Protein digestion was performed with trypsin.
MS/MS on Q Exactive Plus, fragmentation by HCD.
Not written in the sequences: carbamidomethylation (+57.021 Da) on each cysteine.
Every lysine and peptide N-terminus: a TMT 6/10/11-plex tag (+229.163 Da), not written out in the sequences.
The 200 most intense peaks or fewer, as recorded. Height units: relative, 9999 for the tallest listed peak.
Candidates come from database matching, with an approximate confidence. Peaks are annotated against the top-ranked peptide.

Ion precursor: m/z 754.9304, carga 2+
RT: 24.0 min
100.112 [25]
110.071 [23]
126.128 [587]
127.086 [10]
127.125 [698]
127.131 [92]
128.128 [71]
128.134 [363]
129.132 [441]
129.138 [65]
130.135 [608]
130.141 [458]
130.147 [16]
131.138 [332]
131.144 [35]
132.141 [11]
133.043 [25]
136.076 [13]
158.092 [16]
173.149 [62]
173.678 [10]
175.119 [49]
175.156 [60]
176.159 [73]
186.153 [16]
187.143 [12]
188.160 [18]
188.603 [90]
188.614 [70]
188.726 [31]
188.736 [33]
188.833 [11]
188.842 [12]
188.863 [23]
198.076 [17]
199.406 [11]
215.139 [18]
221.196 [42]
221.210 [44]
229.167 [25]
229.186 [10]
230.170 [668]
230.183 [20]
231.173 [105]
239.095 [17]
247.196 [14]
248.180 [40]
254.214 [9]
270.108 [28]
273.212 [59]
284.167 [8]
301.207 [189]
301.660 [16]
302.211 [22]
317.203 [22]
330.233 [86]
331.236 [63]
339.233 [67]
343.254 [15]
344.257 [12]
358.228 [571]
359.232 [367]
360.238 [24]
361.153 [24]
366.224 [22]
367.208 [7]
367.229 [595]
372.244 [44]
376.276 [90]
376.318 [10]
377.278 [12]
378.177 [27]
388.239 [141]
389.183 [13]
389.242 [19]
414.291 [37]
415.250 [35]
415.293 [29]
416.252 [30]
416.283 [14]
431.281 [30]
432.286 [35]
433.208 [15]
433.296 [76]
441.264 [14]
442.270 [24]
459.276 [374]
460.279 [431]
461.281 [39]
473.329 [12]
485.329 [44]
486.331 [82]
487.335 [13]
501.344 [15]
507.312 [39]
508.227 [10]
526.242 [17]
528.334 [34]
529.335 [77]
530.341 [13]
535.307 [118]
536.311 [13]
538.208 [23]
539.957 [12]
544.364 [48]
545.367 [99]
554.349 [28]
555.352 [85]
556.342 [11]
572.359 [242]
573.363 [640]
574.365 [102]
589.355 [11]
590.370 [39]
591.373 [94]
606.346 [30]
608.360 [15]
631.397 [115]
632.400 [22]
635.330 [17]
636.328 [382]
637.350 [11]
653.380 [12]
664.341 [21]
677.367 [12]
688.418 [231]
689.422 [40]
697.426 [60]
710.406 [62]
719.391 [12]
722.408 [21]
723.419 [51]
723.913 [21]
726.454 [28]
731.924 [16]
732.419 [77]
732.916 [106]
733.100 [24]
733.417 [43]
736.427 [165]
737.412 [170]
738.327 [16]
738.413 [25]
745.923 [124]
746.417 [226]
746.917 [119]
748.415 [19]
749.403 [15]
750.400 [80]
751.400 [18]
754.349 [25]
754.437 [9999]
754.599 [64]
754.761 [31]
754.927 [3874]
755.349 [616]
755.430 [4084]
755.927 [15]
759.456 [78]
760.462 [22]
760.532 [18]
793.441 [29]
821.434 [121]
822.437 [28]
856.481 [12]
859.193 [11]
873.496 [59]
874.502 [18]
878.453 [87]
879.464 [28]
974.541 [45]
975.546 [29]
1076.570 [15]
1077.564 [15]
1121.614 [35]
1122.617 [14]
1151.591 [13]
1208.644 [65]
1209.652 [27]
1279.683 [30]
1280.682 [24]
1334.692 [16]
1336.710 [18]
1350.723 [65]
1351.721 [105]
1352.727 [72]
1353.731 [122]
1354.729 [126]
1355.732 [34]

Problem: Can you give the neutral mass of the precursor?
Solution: A neutral mass of 1507.846 Da follows from (m/z − 1.00728) × 2.

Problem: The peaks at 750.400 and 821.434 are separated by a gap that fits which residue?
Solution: For a gap of 71.034, the match is alanine (A), with residue mass 71.037.

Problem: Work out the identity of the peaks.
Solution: 126.128 tag reporter, 127.125 tag reporter, 127.131 tag reporter, 128.128 tag reporter, 128.134 tag reporter, 129.132 tag reporter, 129.138 tag reporter, 130.135 tag reporter, 130.141 tag reporter, 130.147 tag reporter, 131.138 tag reporter, 131.144 tag reporter, 132.141 tag reporter M+1, 230.170 whole tag, 231.173 whole tag M+1, 273.212 a1, 301.207 b1, 302.211 b1 M+1, 376.276 y1, 377.278 y1 M+1, 388.239 b2, 389.242 b2 M+1, 433.296 y2, 507.312 a3, 535.307 b3, 536.311 b3 M+1, 631.397 y4, 632.400 y4 M+1, 688.418 y5, 689.422 y5 M+1, 745.923 p-18^2+, 746.417 p-17^2+, 746.917 p-17^2+ M+1, 750.400 b5, 751.400 b5 M+1, 754.927 p^2+, 755.430 p^2+ M+1, 755.927 p^2+ M+2, 759.456 y6, 760.462 y6 M+1, 793.441 a6, 821.434 b6, 822.437 b6 M+1, 873.496 y7, 874.502 y7 M+1, 878.453 b7, 974.541 y8, 975.546 y8 M+1, 1121.614 y9, 1122.617 y9 M+1, 1208.644 y10, 1209.652 y10 M+1

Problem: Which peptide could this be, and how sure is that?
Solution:
* ASFTNAGPTGK (confidence 99%)

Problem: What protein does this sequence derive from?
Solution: Tetratricopeptide repeat-containing protein (E8L03_17825, A0ABX6NLT9), residues 1001 to 1011; number of other genes with the same peptide: 1.

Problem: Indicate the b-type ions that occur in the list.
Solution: b1, b2, b3, b5, b6 and b7.

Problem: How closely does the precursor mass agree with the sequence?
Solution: Since the calculated m/z is 754.9273, the error works out to +4.1 ppm.

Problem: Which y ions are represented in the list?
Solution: y1, y2, y4, y5, y6, y7, y8, y9 and y10.